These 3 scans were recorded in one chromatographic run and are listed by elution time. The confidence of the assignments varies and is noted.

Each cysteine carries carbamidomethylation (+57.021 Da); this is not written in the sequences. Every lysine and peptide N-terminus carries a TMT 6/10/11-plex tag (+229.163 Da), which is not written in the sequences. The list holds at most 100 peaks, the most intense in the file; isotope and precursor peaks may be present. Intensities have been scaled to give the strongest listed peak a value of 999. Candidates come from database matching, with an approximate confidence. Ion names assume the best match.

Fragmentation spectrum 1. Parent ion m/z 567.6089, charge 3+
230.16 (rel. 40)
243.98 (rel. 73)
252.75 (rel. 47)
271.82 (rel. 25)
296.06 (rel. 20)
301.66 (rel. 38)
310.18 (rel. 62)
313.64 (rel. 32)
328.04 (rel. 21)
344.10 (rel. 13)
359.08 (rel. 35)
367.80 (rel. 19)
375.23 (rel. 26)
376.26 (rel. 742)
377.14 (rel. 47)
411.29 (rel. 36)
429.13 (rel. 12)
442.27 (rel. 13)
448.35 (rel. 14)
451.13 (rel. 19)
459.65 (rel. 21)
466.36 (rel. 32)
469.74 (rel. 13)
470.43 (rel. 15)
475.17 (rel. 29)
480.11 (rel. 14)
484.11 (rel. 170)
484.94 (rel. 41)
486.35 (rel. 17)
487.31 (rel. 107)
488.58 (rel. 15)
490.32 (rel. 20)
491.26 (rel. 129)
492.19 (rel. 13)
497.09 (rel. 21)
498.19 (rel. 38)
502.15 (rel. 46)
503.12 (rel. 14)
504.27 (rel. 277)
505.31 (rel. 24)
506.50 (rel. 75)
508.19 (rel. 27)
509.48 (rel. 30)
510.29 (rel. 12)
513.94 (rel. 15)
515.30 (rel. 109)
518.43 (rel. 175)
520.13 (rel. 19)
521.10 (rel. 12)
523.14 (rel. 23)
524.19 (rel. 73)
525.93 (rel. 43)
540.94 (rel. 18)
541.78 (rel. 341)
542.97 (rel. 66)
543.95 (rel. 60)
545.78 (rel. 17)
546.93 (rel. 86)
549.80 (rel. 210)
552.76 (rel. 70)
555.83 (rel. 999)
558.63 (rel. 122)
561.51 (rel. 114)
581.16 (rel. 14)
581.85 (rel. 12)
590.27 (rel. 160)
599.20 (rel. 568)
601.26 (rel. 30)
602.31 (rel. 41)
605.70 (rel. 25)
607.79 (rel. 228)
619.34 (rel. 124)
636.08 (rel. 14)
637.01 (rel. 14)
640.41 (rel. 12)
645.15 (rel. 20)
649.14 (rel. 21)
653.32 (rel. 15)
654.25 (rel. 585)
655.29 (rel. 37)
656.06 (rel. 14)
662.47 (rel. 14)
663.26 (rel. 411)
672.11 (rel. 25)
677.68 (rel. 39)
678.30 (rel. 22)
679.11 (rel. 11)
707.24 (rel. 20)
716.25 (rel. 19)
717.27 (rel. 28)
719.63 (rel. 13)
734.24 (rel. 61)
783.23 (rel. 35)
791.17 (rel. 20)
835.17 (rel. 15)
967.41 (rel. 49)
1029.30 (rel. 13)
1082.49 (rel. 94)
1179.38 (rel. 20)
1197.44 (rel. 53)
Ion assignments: 376.26 y1 +K, 504.27 y2 +Q, 252.75 y2++, 619.34 y3 +D, 310.18 y3++, 459.65 y6++ +S(-h2o)DD, 524.19 y7++ +E, 605.70 y8++ +Y, 491.26 b2 +NF, 967.41 b6, 484.11 b6++, 1082.49 b7 +D, 541.78 b7++, 1197.44 b8 +D, 599.20 b8++, 663.26 b9++ +Q, 487.31 y2-NH3, 602.31 y3-NH3, 515.30 y7-H2O++, 475.17 b6-H2O++, 590.27 b8-H2O++, 654.25 b3 or b9-H2O++, 561.51 precursor-H2O+++, 377.14 y1 isotope, 492.19 b2 isotope, 505.31 y2 isotope
Shortlist: {"NFYES(-h2o)DDDQK": "fair", "NFYESD(-h2o)DDQK": "speculative"}
Observed mass: 1699.805 Da

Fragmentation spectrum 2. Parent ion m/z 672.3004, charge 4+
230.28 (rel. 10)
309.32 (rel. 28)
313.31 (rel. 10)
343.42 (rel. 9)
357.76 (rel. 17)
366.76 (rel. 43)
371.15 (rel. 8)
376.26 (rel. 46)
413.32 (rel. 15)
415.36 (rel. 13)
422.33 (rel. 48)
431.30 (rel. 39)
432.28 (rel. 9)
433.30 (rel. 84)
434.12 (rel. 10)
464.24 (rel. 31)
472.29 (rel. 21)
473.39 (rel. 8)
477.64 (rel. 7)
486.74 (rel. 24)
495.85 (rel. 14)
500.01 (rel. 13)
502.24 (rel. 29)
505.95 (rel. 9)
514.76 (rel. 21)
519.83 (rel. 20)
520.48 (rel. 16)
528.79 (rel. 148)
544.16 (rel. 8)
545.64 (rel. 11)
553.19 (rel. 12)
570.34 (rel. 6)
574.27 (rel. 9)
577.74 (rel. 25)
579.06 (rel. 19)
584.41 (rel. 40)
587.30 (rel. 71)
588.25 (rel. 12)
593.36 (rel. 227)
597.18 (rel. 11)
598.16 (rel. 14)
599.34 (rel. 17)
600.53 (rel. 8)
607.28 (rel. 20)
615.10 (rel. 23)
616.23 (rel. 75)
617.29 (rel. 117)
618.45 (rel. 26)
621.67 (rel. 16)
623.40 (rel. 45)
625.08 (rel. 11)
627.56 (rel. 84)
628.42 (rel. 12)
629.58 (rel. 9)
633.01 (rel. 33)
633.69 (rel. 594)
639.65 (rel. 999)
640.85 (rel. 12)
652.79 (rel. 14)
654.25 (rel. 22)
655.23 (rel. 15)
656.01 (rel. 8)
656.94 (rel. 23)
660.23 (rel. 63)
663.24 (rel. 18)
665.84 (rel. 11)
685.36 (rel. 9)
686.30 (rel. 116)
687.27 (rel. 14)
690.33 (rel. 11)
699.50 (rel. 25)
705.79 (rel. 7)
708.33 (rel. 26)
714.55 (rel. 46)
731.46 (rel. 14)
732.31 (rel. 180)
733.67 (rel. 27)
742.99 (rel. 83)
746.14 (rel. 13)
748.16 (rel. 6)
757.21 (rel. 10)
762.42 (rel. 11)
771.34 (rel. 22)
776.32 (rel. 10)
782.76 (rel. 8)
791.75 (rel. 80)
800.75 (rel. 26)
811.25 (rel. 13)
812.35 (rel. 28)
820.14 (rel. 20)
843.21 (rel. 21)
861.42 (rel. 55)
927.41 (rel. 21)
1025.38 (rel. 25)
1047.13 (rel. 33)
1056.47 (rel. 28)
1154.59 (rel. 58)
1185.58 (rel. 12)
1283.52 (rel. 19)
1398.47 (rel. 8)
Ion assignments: 376.26 y1 +K, 486.74 y6++, 431.30 b2 +NS, 502.24 b3 +A, 617.29 b4 +D, 732.31 b5 +D, 861.42 b6 +E, 800.75 b12++, 654.25 y3-NH3, 660.23 y4-H3PO4, 1154.59 y8-H2O, 742.99 y11-H3PO4++, 633.69 b9-H2O++, 708.33 b11-H3PO4++, 791.75 y11++ or b12-H2O++, 432.28 b2 isotope, 618.45 b4 isotope
Shortlist: {"NSADDEELT(ph)NDSLTLSQS(ph)K picked at isotope +1": "tentative", "NSADDEELT(ph)NDSLTLS(ph)QSK picked at isotope +1": "speculative", "NSADDEELTNDS(ph)LTLSQS(ph)K picked at isotope +1": "speculative", "NSADDEELT(ph)NDSLT(ph)LSQSK picked at isotope +1": "speculative"}
Observed mass: 2685.172 Da (M+1 peak)

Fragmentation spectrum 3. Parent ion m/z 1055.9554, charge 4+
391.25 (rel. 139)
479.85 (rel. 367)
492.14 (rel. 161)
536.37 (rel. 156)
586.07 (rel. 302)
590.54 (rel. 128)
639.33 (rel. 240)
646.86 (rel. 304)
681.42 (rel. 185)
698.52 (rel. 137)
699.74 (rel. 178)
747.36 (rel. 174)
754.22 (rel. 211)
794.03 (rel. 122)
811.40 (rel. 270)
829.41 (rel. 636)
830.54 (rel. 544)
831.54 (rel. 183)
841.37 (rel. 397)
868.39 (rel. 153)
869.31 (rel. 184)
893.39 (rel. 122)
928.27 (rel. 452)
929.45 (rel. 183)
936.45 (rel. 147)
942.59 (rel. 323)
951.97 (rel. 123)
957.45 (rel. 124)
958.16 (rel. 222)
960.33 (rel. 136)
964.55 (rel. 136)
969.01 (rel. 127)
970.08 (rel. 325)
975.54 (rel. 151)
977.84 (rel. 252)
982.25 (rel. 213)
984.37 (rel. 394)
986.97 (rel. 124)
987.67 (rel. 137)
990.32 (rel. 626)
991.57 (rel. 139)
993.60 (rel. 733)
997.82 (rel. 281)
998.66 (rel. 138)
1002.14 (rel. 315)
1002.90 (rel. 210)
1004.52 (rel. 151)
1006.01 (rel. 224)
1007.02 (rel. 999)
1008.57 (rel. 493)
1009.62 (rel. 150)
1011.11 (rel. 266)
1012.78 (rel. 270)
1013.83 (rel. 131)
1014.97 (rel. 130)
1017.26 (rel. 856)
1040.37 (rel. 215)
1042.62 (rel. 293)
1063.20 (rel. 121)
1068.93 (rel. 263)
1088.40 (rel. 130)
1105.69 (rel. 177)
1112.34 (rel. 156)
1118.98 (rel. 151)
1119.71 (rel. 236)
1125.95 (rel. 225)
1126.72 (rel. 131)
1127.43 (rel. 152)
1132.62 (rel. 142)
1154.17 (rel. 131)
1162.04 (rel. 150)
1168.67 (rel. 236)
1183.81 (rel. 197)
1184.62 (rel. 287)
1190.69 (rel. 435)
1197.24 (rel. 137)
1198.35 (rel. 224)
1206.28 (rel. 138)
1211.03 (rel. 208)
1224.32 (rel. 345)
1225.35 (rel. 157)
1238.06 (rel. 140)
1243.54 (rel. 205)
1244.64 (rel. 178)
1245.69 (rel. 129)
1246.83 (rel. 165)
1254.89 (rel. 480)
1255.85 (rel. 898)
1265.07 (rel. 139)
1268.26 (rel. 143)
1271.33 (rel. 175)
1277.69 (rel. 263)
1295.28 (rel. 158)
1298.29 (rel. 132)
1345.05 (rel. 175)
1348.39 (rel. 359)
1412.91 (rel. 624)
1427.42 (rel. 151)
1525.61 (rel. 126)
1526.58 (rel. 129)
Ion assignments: 391.25 y3 +SER, 492.14 y4 +T, 639.33 y5 +F, 754.22 y6 +D, 841.37 y7 +S, 928.27 y8 +S, 1224.32 y10 +S(ph)E, 1295.28 y11 +A, 1525.61 y13 +ET, 1042.62 y17++, 646.86 b8++, 747.36 b10++ +SN, 811.40 b11++ +Q, 868.39 b12++ +N, 1125.95 b17++, 1190.69 b18++ +E, 1254.89 b19++ +E, 1348.39 b20++ +W, 1412.91 b21++ +E, 1040.37 y9-NH3, 1427.42 y13-H3PO4, 936.45 y16-H3PO4++, 993.60 y17-H3PO4++, 984.37 b15-H3PO4++, 1068.93 b16++ or y18-H2O++, 1206.28 b19-H3PO4++ or y10-H2O, 929.45 y8 isotope, 1225.35 y10 isotope, 1526.58 y13 isotope
Shortlist: {"AAAKS(ph)PDLSNQNSDQANEEWETAS(ph)ESSDFTSER picked at isotope +1": "tentative", "AAAKS(ph)PDLSNQNSDQANEEWETASES(ph)SDFTSER picked at isotope +1": "speculative", "AAAKS(ph)PDLSNQNSDQANEEWET(ph)ASESSDFTSER picked at isotope +1": "speculative", "AAAKS(ph)PDLSNQNSDQANEEWETASESS(ph)DFTSER picked at isotope +1": "speculative"}
Observed mass: 4219.792 Da (M+1 peak)

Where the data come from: The biological source of the sample is Homo sapiens. The sample: strain: HEK293T; material: cells; extract: phosphopeptide enrichment (Fe-NTA); fraction: 3. The peptides come from proteins digested with trypsin. Mass spectrometer Orbitrap Fusion Lumos, fragmentation CID. Fragment m/z values are accurate only to about 0.5.